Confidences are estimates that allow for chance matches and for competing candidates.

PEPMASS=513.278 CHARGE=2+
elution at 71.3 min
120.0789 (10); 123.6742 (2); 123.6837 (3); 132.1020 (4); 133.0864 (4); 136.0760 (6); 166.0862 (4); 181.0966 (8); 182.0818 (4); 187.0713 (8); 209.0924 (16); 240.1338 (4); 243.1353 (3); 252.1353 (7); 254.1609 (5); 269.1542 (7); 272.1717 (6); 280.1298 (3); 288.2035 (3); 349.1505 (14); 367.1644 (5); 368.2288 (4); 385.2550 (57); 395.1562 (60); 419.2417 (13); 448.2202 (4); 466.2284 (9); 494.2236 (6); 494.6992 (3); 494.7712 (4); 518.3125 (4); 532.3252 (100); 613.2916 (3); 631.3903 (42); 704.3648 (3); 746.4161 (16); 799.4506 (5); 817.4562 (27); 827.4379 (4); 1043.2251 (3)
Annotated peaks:
132.1020  y1 +L
288.2035  y2 +R
385.2550  y3 +P
532.3252  y4 +F
631.3903  y5 +V
746.4161  y6 +D
817.4562  y7 +A
209.0924  b2 +[-17.0265]-QP
280.1298  b3 +A
395.1562  b4 +D
494.2236  b5 +V
368.2288  y3-17
799.4506  y7-18
181.0966  a2
252.1353  a3
367.1644  a4
466.2284  a5
187.0713  internal AD
254.1609  internal PR
120.0789  immonium F
Proposed peptide: [-17.0265]-QPADVFPRL
Confidence in the match: confident, 99%
Lower-ranked matches: none in contention
Theoretical neutral mass: 1024.5342 Da; Explained intensity: 80%; Bonds covered: 7 of 8; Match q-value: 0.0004; Observed mass: 1024.541 Da

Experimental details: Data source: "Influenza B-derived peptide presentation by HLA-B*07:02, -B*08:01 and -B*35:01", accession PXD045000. Organism: Homo sapiens. Experimental condition: strain: C1R.B*35:01; material: B-lymphoblastoid cells; genotype: transfected with HLA-B*35:01; treatment: uninfected; extract: HLA class I peptides immunopurified with W6/32 antibody; fraction: pool 4. These peptides were analyzed without prior protease digestion. The experiment used Q Exactive as its mass spectrometer.